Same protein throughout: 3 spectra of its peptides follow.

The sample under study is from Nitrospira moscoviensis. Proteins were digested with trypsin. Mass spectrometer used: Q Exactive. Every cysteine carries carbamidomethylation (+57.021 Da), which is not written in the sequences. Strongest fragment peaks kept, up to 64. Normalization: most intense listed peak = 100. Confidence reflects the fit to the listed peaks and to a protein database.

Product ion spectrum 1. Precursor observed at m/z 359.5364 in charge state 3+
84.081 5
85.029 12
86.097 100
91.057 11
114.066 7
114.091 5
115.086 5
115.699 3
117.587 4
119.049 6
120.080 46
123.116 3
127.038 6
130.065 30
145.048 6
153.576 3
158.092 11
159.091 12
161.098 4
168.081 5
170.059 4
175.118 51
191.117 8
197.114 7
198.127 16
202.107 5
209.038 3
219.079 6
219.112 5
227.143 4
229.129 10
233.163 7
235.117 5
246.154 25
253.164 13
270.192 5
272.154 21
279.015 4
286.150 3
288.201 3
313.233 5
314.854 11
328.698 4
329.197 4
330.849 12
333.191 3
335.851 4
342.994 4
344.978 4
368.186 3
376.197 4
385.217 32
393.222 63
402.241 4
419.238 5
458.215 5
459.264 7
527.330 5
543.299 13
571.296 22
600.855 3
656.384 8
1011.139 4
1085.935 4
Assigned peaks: [(175.118, "y1"), (246.154, "y2"), (393.222, "y3"), (197.114, "y3^2"), (270.192, "b2"), (385.217, "b3"), (571.296, "b4"), (286.150, "b4^2"), (158.092, "y1-NH3"), (229.129, "y2-NH3"), (376.197, "y3-NH3"), (253.164, "b2-NH3"), (368.186, "b3-NH3"), (543.299, "a4"), (191.117, "internal FA-CO"), (219.112, "internal FA"), (458.215, "internal RDW"), (86.097, "imm. L/I"), (120.080, "imm. F"), (159.091, "imm. W")]
Possible identities:
  LRDWLFAR 99%

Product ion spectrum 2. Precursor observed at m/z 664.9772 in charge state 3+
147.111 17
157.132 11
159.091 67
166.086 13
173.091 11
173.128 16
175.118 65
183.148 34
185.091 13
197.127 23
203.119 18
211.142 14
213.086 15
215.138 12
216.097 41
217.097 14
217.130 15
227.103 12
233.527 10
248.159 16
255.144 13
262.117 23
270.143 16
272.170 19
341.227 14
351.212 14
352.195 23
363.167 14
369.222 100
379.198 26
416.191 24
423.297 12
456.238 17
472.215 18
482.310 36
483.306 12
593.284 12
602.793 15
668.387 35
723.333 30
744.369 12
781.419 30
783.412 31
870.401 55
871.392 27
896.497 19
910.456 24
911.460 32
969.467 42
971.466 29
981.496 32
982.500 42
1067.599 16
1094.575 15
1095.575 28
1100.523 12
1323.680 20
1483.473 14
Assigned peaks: [(147.111, "y1"), (248.159, "y2"), (379.198, "y3"), (723.333, "y6"), (870.401, "y7"), (969.467, "y8"), (1100.523, "y9"), (262.117, "b2"), (363.167, "b3"), (416.191, "b4-H2O"), (744.369, "b7-H2O")]
Possible identities:
  FNTAISQMMVFTNEMTK 99%
Another precursor seems to contribute: ALRPDIDEALLDWLPPR [z=3] - y1 175.118, y2 272.170, b3 341.227, y3 369.222, y4 482.310, y5 668.387, b7 781.419, y6 783.412, y7 896.497, b8 910.456, b9 981.496, b10 1094.575

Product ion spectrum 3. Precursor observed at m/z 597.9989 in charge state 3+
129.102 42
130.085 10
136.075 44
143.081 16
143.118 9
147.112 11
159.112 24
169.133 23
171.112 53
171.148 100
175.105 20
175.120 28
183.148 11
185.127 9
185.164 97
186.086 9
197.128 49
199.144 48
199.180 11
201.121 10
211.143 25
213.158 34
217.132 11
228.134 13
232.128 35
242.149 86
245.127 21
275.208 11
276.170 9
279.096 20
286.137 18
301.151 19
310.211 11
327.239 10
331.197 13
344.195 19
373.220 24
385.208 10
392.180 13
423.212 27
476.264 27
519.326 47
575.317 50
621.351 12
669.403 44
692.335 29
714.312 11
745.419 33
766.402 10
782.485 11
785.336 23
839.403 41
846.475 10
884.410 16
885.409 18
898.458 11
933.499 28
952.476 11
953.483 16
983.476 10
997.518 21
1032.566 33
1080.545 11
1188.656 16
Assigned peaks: [(147.112, "y1"), (275.208, "y2"), (519.326, "y4"), (745.419, "y6"), (846.475, "y7"), (933.499, "y8"), (1032.566, "y9"), (1188.656, "y11"), (213.158, "b2"), (129.102, "y1-H2O"), (130.085, "y1-NH3"), (185.164, "a2"), (286.137, "internal DIG"), (373.220, "internal PFK"), (385.208, "internal DIGV"), (392.180, "internal LYD"), (136.075, "imm. Y")]
Possible identities:
  VLYDIGVVSTPEPFKK 99%
Another precursor seems to contribute: LGALFTDAMVR [z=2] - b2 171.112, y1 175.120, b3 242.149, y4 476.264, y6 692.335, y7 839.403, y10 1080.545

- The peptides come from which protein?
  Leucine--tRNA ligase (leuS, A0A0K2GJ43).

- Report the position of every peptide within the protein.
  LRDWLFAR (422-429), VLYDIGVVSTPEPFKK (556-571), FNTAISQMMVFTNEMTK (683-699).

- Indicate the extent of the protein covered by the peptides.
  covered=41; length=811 residues; coverage=5%